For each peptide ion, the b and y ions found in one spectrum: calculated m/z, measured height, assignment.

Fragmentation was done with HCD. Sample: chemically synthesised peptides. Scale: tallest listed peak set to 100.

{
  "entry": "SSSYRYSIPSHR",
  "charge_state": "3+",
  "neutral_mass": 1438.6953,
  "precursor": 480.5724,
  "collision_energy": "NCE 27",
  "peaks": [[175.071, 9.0, "b2"], [175.119, 4.0, "y1"], [248.635, 51.0, "y4++"], [312.178, 3.0, "y2"], [399.210, 10.0, "y3"], [416.185, 6.0, "b7++"], [472.727, 1.0, "b8++"], [496.263, 100.0, "y4"], [508.275, 1.0, "y8++"], [581.268, 2.0, "b5"], [589.807, 7.0, "y9++"], [609.347, 2.0, "y5"], [633.323, 50.0, "y10++"], [676.839, 14.0, "y11++"], [744.331, 2.0, "b6"], [831.363, 23.0, "b7"], [944.447, 13.0, "b8"]]
}

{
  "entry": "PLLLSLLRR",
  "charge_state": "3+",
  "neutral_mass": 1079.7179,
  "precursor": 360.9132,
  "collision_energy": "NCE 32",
  "peaks": [[175.119, 69.0, "y1"], [211.144, 18.0, "b2"], [279.198, 4.0, "y4++"], [322.714, 17.0, "y5++"], [324.228, 4.0, "b3"], [331.220, 4.0, "y2"], [379.256, 39.0, "y6++"], [435.798, 100.0, "y7++"], [444.304, 8.0, "y3"], [492.340, 97.0, "y8++"], [557.388, 6.0, "y4"], [644.420, 21.0, "y5"], [757.504, 15.0, "y6"], [870.588, 3.0, "y7"]]
}

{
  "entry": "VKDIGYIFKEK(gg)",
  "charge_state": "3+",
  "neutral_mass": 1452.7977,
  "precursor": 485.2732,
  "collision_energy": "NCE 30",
  "peaks": [[228.171, 17.0, "b2"], [261.156, 14.0, "y1"], [333.184, 14.0, "y4++"], [338.687, 3.0, "b6++"], [343.198, 17.0, "b3"], [389.727, 6.0, "y5++"], [390.198, 14.0, "y2"], [395.229, 1.0, "b7++"], [456.282, 6.0, "b4"], [471.258, 2.0, "y6++"], [513.303, 20.0, "b5"], [518.293, 35.0, "y3"], [556.311, 1.0, "y8++"], [597.332, 3.0, "b10++"], [665.362, 94.0, "y4"], [676.366, 100.0, "b6"], [677.872, 10.0, "y10++"], [778.446, 21.0, "y5"], [789.451, 14.0, "b7"], [936.519, 3.0, "b8"], [941.509, 13.0, "y6"], [998.531, 12.0, "y7"], [1064.614, 1.0, "b9"]]
}